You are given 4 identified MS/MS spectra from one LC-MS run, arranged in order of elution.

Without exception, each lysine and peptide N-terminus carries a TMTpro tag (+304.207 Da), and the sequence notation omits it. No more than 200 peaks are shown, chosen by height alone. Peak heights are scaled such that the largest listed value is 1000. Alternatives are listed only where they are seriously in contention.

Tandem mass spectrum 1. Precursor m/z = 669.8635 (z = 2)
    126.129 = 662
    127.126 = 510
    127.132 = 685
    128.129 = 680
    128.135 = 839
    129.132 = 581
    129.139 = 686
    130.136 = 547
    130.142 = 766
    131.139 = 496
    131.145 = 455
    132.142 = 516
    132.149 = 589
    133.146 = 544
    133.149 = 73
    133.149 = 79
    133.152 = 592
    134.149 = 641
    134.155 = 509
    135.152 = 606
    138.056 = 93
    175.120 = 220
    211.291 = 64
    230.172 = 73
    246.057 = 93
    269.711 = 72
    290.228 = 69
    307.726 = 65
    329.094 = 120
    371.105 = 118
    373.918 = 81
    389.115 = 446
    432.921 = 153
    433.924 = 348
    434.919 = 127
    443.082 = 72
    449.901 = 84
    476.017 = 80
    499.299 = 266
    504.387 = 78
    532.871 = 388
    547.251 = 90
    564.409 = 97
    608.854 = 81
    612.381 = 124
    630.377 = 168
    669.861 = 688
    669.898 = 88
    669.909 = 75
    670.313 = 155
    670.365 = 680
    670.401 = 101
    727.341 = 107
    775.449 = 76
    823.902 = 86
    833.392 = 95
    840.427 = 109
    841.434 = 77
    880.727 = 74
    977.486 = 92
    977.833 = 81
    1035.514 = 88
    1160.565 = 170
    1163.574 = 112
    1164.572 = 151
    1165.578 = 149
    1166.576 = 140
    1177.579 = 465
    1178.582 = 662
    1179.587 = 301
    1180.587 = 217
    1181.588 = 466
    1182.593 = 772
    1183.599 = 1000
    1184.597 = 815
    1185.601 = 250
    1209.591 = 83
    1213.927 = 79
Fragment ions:
175.120	y1+ +R
727.341	y6+
840.427	y7+ +I
977.486	y8+ +H
499.299	b2+ +GH
612.381	b3+ +I
775.449	b4+ +Y
547.251	y5-NH3+
669.861	parent++
126.129	reporter ion
127.126	reporter ion
127.132	reporter ion
128.129	reporter ion
128.135	reporter ion
129.132	reporter ion
129.139	reporter ion
130.136	reporter ion
130.142	reporter ion
131.139	reporter ion
131.145	reporter ion
132.142	reporter ion
132.149	reporter ion
133.146	reporter ion
133.149	reporter ion
133.149	reporter ion
133.152	reporter ion
134.149	reporter ion
134.155	reporter ion
135.152	reporter ion
841.434	y7+ M+1
Sequence: GHIYNSTSR [0.90]
Intensity explained: 56%
Residues whose order the peaks leave open: N5-S8

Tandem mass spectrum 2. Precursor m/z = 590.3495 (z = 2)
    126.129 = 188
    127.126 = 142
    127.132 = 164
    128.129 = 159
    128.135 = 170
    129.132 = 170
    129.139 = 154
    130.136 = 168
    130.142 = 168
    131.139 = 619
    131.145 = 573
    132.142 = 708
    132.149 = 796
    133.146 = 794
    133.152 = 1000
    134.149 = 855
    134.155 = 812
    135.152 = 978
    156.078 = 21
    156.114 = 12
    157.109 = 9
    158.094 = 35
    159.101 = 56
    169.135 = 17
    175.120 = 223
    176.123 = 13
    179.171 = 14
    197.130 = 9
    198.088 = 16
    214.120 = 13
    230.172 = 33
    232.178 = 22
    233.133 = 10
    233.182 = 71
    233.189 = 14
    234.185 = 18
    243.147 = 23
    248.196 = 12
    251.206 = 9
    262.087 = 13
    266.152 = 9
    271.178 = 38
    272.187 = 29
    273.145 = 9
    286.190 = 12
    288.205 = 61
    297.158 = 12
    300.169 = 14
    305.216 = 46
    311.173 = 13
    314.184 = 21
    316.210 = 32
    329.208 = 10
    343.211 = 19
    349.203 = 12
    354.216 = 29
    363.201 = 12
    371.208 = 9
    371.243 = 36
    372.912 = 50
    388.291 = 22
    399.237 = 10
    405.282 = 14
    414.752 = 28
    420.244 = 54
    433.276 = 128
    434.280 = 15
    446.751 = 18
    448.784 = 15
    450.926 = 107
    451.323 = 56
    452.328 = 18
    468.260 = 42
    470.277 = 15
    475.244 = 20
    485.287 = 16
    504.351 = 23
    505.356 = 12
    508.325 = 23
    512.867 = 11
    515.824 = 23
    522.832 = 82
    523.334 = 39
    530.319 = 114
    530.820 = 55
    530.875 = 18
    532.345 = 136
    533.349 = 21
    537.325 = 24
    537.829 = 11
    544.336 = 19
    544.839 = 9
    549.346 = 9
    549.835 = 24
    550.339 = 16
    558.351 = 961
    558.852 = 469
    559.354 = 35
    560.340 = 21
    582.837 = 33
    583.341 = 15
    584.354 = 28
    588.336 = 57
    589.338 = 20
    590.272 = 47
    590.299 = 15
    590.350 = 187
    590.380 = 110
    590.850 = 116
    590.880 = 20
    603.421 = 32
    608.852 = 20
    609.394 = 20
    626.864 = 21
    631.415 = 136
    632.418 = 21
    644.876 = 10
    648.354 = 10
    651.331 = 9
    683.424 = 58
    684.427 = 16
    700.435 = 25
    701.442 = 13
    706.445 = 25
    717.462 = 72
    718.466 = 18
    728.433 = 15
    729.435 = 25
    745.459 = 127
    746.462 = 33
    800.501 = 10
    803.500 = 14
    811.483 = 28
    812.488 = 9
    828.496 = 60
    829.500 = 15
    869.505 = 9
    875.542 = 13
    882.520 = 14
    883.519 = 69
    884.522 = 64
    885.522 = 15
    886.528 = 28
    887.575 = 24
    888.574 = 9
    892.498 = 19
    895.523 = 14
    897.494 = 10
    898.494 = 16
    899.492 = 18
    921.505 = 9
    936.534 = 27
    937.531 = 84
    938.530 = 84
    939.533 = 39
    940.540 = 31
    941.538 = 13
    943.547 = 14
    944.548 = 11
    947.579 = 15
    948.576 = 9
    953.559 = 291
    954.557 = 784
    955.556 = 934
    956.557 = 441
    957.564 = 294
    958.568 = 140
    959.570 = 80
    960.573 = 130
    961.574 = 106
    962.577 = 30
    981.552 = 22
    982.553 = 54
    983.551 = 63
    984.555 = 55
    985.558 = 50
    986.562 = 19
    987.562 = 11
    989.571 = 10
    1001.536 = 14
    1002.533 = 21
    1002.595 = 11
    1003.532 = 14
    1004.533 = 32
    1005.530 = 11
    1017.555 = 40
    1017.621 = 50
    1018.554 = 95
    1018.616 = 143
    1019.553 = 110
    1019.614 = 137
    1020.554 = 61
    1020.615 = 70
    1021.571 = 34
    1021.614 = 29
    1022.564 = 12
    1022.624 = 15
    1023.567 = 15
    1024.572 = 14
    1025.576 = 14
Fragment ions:
175.120	y1+ +R
288.205	y2+ +I
648.354	y5+ +VNM(ox)
433.276	b1+ +Q
532.345	b2+ +V
631.415	b3+ +V
745.459	b4+ +N
892.498	b5+ +M(ox)
157.109	y1-H2O+
158.094	y1-NH3+
271.178	y2-NH3+
371.243	y3-CH4SO+
485.287	y4-CH4SO+
584.354	y5-CH4SO+
683.424	y6-CH4SO+
728.433	b4-NH3+
828.496	b5-CH4SO+
405.282	a1+
504.351	a2+
603.421	a3+
717.462	a4+
558.351	parent-CH4SO++
590.350	parent++
305.216	whole tag
126.129	reporter ion
127.126	reporter ion
127.132	reporter ion
128.129	reporter ion
128.135	reporter ion
129.132	reporter ion
129.139	reporter ion
130.136	reporter ion
130.142	reporter ion
131.139	reporter ion
131.145	reporter ion
132.142	reporter ion
132.149	reporter ion
133.146	reporter ion
133.152	reporter ion
134.149	reporter ion
134.155	reporter ion
135.152	reporter ion
176.123	y1+ M+1
434.280	b1+ M+1
505.356	a2+ M+1
533.349	b2+ M+1
558.852	parent-CH4SO++ M+1
559.354	parent-CH4SO++ M+2
590.850	parent++ M+1
632.418	b3+ M+1
684.427	y6-CH4SO+ M+1
718.466	a4+ M+1
746.462	b4+ M+1
829.500	b5-CH4SO+ M+1
Sequence: QVVNM(ox)IR [0.90]
Intensity explained: 62%
Residues whose order the peaks leave open: none

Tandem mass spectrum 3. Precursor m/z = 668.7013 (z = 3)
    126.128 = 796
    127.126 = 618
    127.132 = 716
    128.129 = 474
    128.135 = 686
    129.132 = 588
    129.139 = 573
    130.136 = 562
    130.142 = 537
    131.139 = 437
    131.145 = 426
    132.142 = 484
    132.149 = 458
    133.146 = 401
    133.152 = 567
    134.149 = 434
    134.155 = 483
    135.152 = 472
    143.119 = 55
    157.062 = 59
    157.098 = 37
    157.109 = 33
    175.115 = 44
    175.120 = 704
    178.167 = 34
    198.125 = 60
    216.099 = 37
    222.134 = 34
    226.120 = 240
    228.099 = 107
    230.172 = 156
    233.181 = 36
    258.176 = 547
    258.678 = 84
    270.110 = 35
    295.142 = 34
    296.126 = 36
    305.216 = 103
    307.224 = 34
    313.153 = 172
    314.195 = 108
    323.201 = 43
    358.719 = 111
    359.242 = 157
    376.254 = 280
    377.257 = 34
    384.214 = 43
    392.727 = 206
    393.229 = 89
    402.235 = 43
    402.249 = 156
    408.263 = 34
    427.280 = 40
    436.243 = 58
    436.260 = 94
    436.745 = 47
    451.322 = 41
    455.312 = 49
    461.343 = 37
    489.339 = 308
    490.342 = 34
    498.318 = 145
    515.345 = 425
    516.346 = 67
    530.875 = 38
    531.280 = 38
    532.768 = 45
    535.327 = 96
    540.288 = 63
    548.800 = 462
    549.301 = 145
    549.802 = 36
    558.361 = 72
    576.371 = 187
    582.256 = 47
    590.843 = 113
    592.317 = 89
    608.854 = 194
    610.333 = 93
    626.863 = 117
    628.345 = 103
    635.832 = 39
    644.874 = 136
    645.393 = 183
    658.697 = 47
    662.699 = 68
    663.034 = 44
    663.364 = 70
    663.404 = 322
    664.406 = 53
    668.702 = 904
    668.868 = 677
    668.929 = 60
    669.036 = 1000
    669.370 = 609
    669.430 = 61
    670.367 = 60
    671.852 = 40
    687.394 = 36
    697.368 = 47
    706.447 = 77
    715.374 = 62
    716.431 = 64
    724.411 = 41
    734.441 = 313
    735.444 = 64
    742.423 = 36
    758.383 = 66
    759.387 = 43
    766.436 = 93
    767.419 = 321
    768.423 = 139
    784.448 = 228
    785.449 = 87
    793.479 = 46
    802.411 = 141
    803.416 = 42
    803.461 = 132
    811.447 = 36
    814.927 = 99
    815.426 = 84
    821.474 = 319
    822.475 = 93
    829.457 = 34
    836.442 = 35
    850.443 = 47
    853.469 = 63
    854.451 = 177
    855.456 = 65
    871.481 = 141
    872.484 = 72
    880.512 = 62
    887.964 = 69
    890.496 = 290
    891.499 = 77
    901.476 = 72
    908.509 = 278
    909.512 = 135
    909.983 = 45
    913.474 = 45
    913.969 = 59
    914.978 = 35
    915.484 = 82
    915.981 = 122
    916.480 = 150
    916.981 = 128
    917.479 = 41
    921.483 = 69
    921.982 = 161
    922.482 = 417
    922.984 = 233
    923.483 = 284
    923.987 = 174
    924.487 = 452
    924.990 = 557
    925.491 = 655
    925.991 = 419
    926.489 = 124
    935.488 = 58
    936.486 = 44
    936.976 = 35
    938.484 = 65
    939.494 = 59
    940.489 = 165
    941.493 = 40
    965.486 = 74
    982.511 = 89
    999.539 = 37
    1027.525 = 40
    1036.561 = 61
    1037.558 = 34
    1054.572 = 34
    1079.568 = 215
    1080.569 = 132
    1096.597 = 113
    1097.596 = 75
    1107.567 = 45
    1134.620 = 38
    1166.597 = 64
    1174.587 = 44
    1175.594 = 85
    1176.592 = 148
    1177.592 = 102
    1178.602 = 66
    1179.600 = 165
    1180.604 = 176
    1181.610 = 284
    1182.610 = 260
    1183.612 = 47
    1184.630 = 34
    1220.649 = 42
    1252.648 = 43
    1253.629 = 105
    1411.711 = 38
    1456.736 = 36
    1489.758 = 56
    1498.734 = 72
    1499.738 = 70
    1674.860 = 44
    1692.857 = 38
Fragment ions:
175.120	y1+ +R
515.345	y4+ +ALR
258.176	y4++
687.394	y6+ +GD
784.448	y7+ +P
392.727	y7++
871.481	y8+ +S
436.243	y8++
999.539	y9+ +Q
1096.597	y10+ +P
548.800	y10++
592.317	y11++ +S
635.832	y12++ +S
758.383	y15++ +SSA
814.927	y16++ +I
376.254	b1+ +A
489.339	b2+ +I
576.371	b3+ +S
663.404	b4+ +S
734.441	b5+ +A
821.474	b6+ +S
908.509	b7+ +S
1220.649	b10+ +PQS
1489.758	b13+ +PGD
157.109	y1-H2O+
314.195	y2-NH3+
427.280	y3-NH3+
498.318	y4-NH3+
766.436	y7-H2O+
767.419	y7-NH3+
384.214	y7-NH3++
853.469	y8-H2O+
854.451	y8-NH3+
982.511	y9-NH3+
1079.568	y10-NH3+
540.288	y10-NH3++
1166.597	y11-NH3+
1252.648	y12-H2O+
1253.629	y12-NH3+
1411.711	y14-NH3+
1498.734	y15-NH3+
558.361	b3-H2O+
645.393	b4-H2O+
716.431	b5-H2O+
803.461	b6-H2O+
890.496	b7-H2O+
461.343	a2+
706.447	a5+
793.479	a6+
880.512	a7+
662.699	parent-H2O+++
668.702	parent+++
198.125	PQ-CO internal
216.099	QS internal
226.120	PQ internal
270.110	PGD internal
295.142	SPQ-H2O internal
313.153	SPQ internal
582.256	PQSPGD internal
610.333	PGDALR internal
305.216	whole tag
126.128	reporter ion
127.126	reporter ion
127.132	reporter ion
128.129	reporter ion
128.135	reporter ion
129.132	reporter ion
129.139	reporter ion
130.136	reporter ion
130.142	reporter ion
131.139	reporter ion
131.145	reporter ion
132.142	reporter ion
132.149	reporter ion
133.146	reporter ion
133.152	reporter ion
134.149	reporter ion
134.155	reporter ion
135.152	reporter ion
258.678	y4++ M+1
377.257	b1+ M+1
393.229	y7++ M+1
436.745	y8++ M+1
490.342	b2+ M+1
516.346	y4+ M+1
549.301	y10++ M+1
549.802	y10++ M+2
663.034	parent-H2O+++ M+1
663.364	parent-H2O+++ M+2
664.406	b4+ M+1
669.036	parent+++ M+1
669.370	parent+++ M+2
735.444	b5+ M+1
768.423	y7-NH3+ M+1
785.449	y7+ M+1
815.426	y16++ M+1
822.475	b6+ M+1
855.456	y8-NH3+ M+1
872.484	y8+ M+1
891.499	b7-H2O+ M+1
909.512	b7+ M+1
1080.569	y10-NH3+ M+1
1097.596	y10+ M+1
1499.738	y15-NH3+ M+1
Sequence: AISSASSPQSPGDALRR [0.99]
Intensity explained: 69%
Residues whose order the peaks leave open: G12-D13, A14-R16

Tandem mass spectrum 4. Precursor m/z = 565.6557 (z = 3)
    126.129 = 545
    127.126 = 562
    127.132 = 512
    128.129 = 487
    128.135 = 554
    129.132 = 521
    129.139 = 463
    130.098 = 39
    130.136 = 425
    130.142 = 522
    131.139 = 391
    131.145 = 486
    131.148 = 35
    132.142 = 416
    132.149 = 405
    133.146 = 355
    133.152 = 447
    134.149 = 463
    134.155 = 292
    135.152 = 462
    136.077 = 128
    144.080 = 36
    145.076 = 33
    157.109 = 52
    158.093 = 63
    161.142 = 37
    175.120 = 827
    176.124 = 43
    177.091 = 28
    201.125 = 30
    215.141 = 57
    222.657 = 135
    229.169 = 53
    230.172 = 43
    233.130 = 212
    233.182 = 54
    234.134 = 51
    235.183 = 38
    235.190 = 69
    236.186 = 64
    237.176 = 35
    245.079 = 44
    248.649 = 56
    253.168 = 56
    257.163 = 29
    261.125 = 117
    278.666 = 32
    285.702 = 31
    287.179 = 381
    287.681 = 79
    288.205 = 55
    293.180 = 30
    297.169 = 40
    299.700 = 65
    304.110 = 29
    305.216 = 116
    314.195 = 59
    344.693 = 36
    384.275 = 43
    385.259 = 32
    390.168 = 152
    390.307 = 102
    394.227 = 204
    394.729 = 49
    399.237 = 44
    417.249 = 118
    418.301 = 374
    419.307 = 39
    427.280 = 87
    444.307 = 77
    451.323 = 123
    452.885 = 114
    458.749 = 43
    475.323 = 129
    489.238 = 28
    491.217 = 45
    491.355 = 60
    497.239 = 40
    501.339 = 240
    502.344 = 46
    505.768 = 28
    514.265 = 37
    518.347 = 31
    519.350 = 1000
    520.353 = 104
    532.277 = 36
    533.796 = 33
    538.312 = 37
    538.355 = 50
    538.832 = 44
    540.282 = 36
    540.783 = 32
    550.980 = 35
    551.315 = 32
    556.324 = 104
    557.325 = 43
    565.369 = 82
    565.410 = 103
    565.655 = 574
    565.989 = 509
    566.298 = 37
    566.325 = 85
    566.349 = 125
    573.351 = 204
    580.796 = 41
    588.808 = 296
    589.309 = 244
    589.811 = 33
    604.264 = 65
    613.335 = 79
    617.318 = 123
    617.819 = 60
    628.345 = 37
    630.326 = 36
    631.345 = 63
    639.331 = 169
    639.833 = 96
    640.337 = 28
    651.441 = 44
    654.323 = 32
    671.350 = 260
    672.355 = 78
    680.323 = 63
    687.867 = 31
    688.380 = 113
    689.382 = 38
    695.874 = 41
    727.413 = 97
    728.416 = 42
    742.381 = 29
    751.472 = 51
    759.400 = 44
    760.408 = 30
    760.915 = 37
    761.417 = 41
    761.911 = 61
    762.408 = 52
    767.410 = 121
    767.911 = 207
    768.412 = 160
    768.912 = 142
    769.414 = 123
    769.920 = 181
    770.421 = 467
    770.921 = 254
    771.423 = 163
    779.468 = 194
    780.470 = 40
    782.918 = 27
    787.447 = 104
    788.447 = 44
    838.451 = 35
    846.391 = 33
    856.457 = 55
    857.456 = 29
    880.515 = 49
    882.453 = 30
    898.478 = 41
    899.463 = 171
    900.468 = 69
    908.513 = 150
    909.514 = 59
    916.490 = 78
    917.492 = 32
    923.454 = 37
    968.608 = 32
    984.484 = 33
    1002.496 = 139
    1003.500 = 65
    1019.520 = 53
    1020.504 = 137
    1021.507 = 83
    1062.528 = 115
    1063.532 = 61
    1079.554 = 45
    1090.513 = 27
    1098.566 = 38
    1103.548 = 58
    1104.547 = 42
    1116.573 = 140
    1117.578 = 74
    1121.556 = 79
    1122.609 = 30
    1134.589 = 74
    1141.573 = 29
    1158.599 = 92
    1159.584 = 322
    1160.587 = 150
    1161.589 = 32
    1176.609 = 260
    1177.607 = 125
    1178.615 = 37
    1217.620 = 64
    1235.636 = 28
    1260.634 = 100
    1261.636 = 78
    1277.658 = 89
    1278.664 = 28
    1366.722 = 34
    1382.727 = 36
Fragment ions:
175.120	y1+ +R
444.307	y3+ +LR
222.657	y3++
573.351	y4+ +E
287.179	y4++
688.380	y5+ +D
344.693	y5++
787.447	y6+ +V
394.227	y6++
916.490	y7+ +E
458.749	y7++
1079.554	y8+ +Y
540.282	y8++
1176.609	y9+ +P
588.808	y9++
1277.658	y10+ +T
639.331	y10++
418.301	b1+ +L
519.350	b2+ +T
779.468	b4+ +PY
908.513	b5+ +E
1122.609	b7+ +VD
157.109	y1-H2O+
158.093	y1-NH3+
314.195	y2-NH3+
427.280	y3-NH3+
556.324	y4-NH3+
278.666	y4-NH3++
671.350	y5-NH3+
770.421	y6-NH3+
898.478	y7-H2O+
899.463	y7-NH3+
1062.528	y8-NH3+
1158.599	y9-H2O+
1159.584	y9-NH3+
1260.634	y10-NH3+
630.326	y10-H2O++
501.339	b2-H2O+
390.307	a1+
491.355	a2+
751.472	a4+
880.515	a5+
565.655	parent+++
233.130	PY-CO internal
245.079	DE internal
261.125	PY internal
390.168	PYE internal
399.237	ELR internal
489.238	PYEV internal
491.217	TPYE internal
514.265	DELR internal
604.264	PYEVD internal
136.077	imm Y
305.216	whole tag
126.129	reporter ion
127.126	reporter ion
127.132	reporter ion
128.129	reporter ion
128.135	reporter ion
129.132	reporter ion
129.139	reporter ion
130.136	reporter ion
130.142	reporter ion
131.139	reporter ion
131.145	reporter ion
131.148	reporter ion
132.142	reporter ion
132.149	reporter ion
133.146	reporter ion
133.152	reporter ion
134.149	reporter ion
134.155	reporter ion
135.152	reporter ion
176.124	y1+ M+1
234.134	PY-CO internal M+1
287.681	y4++ M+1
394.729	y6++ M+1
419.307	b1+ M+1
502.344	b2-H2O+ M+1
520.353	b2+ M+1
540.783	y8++ M+1
557.325	y4-NH3+ M+1
565.989	parent+++ M+1
566.325	parent+++ M+2
589.309	y9++ M+1
589.811	y9++ M+2
639.833	y10++ M+1
640.337	y10++ M+2
672.355	y5-NH3+ M+1
689.382	y5+ M+1
771.423	y6-NH3+ M+1
780.470	b4+ M+1
788.447	y6+ M+1
900.468	y7-NH3+ M+1
909.514	b5+ M+1
917.492	y7+ M+1
1063.532	y8-NH3+ M+1
1160.587	y9-NH3+ M+1
1161.589	y9-NH3+ M+2
1177.607	y9+ M+1
1178.615	y9+ M+2
1261.636	y10-NH3+ M+1
1278.664	y10+ M+1
Sequence: LTPYEVDELRR [0.99]
Intensity explained: 77%
Residues whose order the peaks leave open: L9-R10

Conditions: The sample derives from Mus musculus. The sample: run type: fraction series; material: cerebellum; fraction: 64. The protease used was trypsin. Instrument: Orbitrap Exploris 480, HCD.